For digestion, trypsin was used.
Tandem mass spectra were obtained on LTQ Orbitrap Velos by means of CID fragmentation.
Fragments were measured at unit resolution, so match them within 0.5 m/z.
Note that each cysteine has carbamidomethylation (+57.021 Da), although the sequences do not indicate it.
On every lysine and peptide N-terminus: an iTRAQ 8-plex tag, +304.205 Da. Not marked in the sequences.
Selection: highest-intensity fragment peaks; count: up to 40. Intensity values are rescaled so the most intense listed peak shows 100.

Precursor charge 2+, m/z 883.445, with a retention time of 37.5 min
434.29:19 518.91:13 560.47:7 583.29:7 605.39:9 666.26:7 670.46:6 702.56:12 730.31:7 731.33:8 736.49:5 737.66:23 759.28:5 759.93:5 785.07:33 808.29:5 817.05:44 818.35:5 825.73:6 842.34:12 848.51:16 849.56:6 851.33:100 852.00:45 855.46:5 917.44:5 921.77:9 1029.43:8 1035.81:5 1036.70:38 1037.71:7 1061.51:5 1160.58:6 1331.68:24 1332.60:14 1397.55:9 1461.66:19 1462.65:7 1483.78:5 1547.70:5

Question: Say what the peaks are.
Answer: b10++ 817.05, b4+ 1036.70, b1+ 737.66, b7++ 702.56, b3+ 921.77, y10+ 1029.43, y7+ 730.31, y6+ 583.29, b4+ isotope 1037.71

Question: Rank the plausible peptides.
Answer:
- KLADM(+15.99)YGGGDD - almost certain, 99%